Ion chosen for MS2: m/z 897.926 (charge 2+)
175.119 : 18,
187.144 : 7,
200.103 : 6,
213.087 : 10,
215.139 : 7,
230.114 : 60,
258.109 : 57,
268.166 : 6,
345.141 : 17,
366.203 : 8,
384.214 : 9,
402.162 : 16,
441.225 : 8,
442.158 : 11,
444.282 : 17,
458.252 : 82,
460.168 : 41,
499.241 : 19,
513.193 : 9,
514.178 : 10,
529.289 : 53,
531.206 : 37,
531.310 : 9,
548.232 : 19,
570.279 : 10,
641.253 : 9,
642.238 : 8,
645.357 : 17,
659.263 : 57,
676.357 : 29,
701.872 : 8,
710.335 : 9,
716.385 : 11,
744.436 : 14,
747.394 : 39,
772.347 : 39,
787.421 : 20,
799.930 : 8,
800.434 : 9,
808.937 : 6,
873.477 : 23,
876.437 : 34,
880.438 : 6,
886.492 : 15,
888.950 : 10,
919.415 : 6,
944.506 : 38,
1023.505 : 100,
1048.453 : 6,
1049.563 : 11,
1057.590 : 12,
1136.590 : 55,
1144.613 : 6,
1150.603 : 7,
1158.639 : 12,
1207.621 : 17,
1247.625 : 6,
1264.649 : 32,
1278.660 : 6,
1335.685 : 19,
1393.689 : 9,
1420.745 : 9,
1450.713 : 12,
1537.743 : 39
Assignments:
y8: 1023.505
y3: 458.252
a2: 230.114
b2: 258.109
b6: 659.263
y9: 1136.590
y4: 529.289
b4: 460.168
b7: 772.347
y6: 747.394
y13: 1537.743
b5: 531.206
y7: 876.437
y10: 1264.649
y5: 676.357
y11: 1335.685
y1: 175.119
b3: 345.141
internal SDAQ: 402.162
y12: 1450.713
b4-18: 442.158
b6-18: 641.253
b5-18: 513.193
b6-17: 642.238
y3-17: 441.225
y10-17: 1247.625
internal AQ: 200.103
b8: 919.415
b9: 1048.453
Leading candidate: [Carbamidomethyl]-AESDAQIFEAFAPWR
Chance of being right: 45%
Close rivals: AE[Carbamidomethyl]SDAQIFEAFAPWR, 25%
Positional isomers that this scan does not fully resolve.
Measured neutral mass: 1793.837 Da

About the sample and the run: Sample conditions: organism: Synechococcus; treatment: cyanophage infection. Peptides were generated by digestion with trypsin. Spectra were recorded on Q Exactive using HCD fragmentation.